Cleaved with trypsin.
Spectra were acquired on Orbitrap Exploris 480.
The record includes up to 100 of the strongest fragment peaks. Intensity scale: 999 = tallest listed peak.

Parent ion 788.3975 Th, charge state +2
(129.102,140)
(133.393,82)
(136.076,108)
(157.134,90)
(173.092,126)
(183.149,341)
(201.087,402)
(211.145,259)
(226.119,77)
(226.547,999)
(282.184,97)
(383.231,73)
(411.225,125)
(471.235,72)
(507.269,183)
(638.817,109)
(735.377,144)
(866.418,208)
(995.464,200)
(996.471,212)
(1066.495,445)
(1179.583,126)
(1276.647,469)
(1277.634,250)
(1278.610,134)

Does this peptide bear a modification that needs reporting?
Negative.

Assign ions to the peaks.
y4 = 507.27 | y6 = 735.38 | y7 = 866.42 | y8 = 995.46 | y9 = 1066.50 | y10 = 1179.58 | y11 = 1276.65 | y11++ = 638.82 | b2 = 201.09 | a2 = 173.09 | internal PL-CO = 183.15 | internal PL = 211.15 | internal PLA = 282.18 | internal PLAE = 411.23 | y8 13C = 996.47

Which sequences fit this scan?
AEVPLAEMLDFQGR
Probability correct: 0.99

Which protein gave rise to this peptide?
Elongation factor G (SAMN02745226_00200, A0A1M7RV98), residues 629 to 642.

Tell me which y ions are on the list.
y4, y6, y7, y8, y9, y10 and y11.